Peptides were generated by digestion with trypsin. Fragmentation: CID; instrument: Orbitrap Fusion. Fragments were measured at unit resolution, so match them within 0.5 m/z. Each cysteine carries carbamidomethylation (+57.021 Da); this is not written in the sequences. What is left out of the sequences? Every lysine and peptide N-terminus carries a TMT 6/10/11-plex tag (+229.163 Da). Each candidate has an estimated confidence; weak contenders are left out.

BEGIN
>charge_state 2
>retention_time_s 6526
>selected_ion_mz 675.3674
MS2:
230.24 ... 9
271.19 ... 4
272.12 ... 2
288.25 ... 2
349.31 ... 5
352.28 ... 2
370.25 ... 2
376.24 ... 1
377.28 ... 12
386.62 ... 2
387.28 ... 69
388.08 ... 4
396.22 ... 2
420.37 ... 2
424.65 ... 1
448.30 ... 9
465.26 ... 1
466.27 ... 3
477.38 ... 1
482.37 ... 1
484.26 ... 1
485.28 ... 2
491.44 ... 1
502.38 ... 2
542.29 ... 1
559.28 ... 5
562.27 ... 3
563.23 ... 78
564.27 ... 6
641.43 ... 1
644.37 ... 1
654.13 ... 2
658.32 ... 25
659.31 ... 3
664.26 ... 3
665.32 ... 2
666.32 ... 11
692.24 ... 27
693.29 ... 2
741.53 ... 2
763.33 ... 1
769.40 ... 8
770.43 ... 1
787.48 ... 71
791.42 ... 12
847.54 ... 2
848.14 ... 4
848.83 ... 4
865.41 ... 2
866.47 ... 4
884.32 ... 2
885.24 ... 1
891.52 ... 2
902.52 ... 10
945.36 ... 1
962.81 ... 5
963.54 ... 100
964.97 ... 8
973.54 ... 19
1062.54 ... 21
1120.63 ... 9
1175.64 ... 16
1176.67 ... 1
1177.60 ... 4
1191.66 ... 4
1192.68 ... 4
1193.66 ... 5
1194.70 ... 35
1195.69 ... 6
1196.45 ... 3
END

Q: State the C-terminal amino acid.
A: Arginine (R)

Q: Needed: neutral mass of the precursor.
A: It comes to 1348.720 Da, via (m/z − 1.00728) × 2.

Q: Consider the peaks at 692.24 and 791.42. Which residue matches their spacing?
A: That is a gap of 99.18, so it matches valine (V) (residue mass 99.07).

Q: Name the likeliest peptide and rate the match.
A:
* FADEVGDVLR	99%

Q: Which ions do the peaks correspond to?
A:
  288.25 y2
  349.31 a1
  370.25 y3-NH3
  377.28 b1
  387.28 y3
  388.08 y3+i
  448.30 b2
  559.28 y5
  563.23 b3
  564.27 b3+i
  658.32 y6
  659.31 y6+i
  664.26 a4
  666.32 prec-H2O²⁺
  692.24 b4
  693.29 b4+i
  769.40 y7-H2O
  787.48 y7
  791.42 b5
  902.52 y8
  963.54 b7
  973.54 y9
  1062.54 b8
  1175.64 b9
  1176.67 b9+i

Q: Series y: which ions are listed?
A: y2, y3, y5, y6, y7, y8 and y9.

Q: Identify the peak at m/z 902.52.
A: The signal at m/z 902.52 corresponds to y8, namely the last 8 residues (DEVGDVLR), charge 1+.